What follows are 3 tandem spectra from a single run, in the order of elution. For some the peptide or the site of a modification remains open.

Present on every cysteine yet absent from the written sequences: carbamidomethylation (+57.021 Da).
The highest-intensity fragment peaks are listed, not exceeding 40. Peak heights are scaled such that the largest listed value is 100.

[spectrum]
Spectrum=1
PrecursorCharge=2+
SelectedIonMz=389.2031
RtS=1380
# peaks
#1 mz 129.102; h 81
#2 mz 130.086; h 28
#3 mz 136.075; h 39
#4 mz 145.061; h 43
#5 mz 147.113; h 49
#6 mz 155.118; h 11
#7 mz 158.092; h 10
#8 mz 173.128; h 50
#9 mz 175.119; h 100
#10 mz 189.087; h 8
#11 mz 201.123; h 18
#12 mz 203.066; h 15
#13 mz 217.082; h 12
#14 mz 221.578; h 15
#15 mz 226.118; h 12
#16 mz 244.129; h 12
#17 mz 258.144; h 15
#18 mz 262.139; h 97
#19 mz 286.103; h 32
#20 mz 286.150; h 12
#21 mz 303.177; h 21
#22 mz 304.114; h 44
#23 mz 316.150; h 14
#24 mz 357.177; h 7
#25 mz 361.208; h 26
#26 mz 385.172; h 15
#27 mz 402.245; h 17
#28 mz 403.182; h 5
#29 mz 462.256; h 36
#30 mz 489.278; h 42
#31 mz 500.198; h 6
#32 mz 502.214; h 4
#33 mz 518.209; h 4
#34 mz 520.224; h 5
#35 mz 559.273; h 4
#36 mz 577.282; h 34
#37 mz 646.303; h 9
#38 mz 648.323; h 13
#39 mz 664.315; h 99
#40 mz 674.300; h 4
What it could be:
- LSDTVDK (prob. 0.95)
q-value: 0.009
Ion assignments:
y1: 147.113
y2: 262.139
y3: 361.208
y4: 462.256
y5: 577.282
y6: 664.315
b2: 201.123
b3: 316.150
y1-H2O: 129.102
y1-NH3: 130.086
y2-H2O: 244.129
y5-H2O: 559.273
y6-H2O: 646.303
a2: 173.128
int. DT-CO: 189.087
int. SD: 203.066
int. DT: 217.082
int. SDT-H2O: 286.103
int. SDT: 304.114
int. SDTV: 403.182

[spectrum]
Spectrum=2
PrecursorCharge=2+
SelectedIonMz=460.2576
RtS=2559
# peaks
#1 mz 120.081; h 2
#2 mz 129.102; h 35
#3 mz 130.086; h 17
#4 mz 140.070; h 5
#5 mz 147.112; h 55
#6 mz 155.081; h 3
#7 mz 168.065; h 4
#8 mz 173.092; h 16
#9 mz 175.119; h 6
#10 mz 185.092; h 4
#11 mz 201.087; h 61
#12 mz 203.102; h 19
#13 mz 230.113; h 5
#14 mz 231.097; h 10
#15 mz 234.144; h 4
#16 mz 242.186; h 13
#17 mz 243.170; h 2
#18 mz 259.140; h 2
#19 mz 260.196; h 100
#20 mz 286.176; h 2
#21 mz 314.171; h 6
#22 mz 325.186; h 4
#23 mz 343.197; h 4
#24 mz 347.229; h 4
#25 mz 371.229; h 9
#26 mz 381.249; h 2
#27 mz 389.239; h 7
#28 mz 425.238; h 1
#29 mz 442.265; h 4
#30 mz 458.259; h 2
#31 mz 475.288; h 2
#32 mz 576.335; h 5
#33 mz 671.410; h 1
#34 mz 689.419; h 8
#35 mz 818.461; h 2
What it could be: not identified

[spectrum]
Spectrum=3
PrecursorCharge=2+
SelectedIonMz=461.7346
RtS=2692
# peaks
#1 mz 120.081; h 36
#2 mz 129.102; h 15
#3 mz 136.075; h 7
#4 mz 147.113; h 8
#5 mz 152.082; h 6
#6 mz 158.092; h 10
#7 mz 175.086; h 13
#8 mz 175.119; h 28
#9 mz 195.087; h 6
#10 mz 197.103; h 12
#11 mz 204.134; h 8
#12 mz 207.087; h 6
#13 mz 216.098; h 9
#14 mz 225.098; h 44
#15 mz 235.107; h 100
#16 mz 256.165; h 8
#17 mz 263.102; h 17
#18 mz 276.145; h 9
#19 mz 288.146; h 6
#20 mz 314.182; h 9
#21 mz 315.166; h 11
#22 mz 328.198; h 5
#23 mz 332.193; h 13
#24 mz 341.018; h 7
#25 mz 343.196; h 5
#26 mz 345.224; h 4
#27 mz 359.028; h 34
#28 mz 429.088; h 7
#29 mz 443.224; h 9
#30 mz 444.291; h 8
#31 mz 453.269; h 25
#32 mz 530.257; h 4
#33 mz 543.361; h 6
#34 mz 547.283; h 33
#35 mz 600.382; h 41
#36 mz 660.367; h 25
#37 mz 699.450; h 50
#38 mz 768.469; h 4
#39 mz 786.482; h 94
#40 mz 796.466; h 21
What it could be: not identified
Seems to contain ions of: HSVGVVIGR, 2+, precursor 462.27. Ions: y1 175.119, b2 225.098, y3 345.224, y4 444.291, y5 543.361, y6 600.382, y7 699.450, y8 786.482

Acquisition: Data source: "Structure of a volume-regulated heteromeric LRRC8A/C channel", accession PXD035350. The study covers Homo sapiens and Mus musculus. The protease used was trypsin. Note that the instrument was Orbitrap Exploris 480.